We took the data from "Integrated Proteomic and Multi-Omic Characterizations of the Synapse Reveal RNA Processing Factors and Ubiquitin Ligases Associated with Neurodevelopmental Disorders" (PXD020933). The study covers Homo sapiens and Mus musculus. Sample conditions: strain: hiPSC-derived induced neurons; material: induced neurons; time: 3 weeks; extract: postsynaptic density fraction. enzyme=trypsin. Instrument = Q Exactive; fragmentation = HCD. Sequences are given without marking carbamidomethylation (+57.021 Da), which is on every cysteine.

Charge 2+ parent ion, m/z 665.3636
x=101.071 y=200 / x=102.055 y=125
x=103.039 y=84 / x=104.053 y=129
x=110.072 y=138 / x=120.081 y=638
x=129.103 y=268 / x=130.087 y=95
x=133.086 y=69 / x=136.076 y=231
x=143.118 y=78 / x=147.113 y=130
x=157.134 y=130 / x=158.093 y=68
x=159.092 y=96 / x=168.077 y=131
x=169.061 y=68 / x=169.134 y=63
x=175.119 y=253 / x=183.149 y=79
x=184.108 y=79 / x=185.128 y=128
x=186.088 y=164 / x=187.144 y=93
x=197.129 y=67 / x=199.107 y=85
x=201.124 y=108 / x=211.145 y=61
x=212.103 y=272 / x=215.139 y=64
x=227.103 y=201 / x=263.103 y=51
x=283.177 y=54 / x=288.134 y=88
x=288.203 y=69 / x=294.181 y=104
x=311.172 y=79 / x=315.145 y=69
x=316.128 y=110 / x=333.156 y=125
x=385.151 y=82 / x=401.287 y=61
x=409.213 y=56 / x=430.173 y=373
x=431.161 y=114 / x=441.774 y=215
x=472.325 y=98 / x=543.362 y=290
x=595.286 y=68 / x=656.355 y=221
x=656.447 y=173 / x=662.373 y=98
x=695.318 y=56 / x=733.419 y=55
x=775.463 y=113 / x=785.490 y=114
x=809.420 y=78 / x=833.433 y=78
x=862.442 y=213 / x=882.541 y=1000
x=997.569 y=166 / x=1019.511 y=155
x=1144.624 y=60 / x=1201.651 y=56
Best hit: QGFDPEIAALIR (99%)
Elemental formula: C60H96N16O18
Theoretical neutral mass: 1328.7089 Da
Cleavages seen: 11 of 11
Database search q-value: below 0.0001
Observed mass: 1328.713 Da
Stretches of unproven order: none
Peak assignments:
m/z 101.071: a1
m/z 102.055: imm(E)
m/z 120.081: imm(F)
m/z 157.134: IA-CO internal
m/z 158.093: a2
m/z 168.077: b2-H2O
m/z 169.061: b2-NH3
m/z 175.119: y1
m/z 185.128: IA internal
m/z 186.088: b2
m/z 199.107: PE-CO internal
m/z 227.103: PE internal
m/z 263.103: FD internal
m/z 288.203: y2
m/z 315.145: b3-H2O
m/z 316.128: b3-NH3
m/z 333.156: b3
m/z 401.287: y3
m/z 430.173: b4-H2O
m/z 431.161: b4-NH3
m/z 441.774: y8++
m/z 472.325: y4
m/z 543.362: y5
m/z 656.355: precursor-H2O++
m/z 656.447: y6
m/z 785.490: y7
m/z 882.541: y8
m/z 997.569: y9
m/z 1201.651: y11